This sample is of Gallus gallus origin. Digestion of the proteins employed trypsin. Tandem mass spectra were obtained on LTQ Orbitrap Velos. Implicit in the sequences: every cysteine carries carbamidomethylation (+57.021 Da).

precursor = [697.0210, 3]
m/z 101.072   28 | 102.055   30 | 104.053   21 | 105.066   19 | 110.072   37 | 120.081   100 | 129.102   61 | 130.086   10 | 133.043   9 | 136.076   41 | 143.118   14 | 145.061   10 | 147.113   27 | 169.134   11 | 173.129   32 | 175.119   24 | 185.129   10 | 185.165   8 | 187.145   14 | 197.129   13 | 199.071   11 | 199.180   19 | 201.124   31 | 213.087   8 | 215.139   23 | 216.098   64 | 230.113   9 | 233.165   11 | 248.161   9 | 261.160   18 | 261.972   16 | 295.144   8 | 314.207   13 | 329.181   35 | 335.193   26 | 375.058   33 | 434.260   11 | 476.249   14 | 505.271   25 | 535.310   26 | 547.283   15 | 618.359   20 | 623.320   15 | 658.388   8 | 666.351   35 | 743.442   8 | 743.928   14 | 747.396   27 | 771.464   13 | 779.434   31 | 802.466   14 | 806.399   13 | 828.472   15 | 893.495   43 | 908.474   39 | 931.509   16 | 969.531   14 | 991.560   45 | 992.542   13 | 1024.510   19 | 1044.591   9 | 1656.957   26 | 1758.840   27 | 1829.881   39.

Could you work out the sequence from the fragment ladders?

The neutral mass calculated from the precursor m/z 697.0210 and charge 3+ is 2088.041 Da.

Reading the y ions from the C-terminus, with water plus a proton (19.018) as the start:
y1 147.113: +128.095 = K
y2 248.161: +101.048 = T
y3 335.193: +87.032 = S
y4 434.260: +99.067 = V
y5 535.310: +101.050 = T
y6 666.351: +131.041 = M
y7 779.434: +113.083 = L/I
y8 908.474: +129.040 = E
MH+ - last y ion: 1180.57 = a gap (residues unknown)

b series, read from the N-terminus, starting from a proton (1.007):
b2 216.098: +215.091 = perhaps N + T, or Q + S (order unknown)
b3 329.181: +113.083 = L/I
b4 476.249: +147.068 = F
b5 623.320: +147.071 = F

From b 623.320, y 908.474 and the neutral mass: 558.26 = a gap (residues unknown)

Result: [215.091 Da]LFF[558.26 Da]ELMTVSTK, incomplete where a mass is shown. L is written for L/I.

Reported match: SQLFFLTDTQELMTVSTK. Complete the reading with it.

The gap of 215.091 is SQ, calculated 215.091.
The gap of 558.26 is LTDTQ, calculated 558.265.
Whole peptide: calculated 2088.045 Da, measured 2088.041.

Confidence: 99%
Matched peaks:
immonium Q	101.072
immonium E	102.055
immonium M	104.053
immonium F	120.081
y1-H2O+	129.102
y1-NH3+	130.086
y1+	147.113
b2-NH3+	199.071
b2+	216.098
y2+	248.161
b3+	329.181
y3+	335.193
y4+	434.260
b4+	476.249
y5+	535.310
b5+	623.320
y6+	666.351
y7+	779.434
y8+	908.474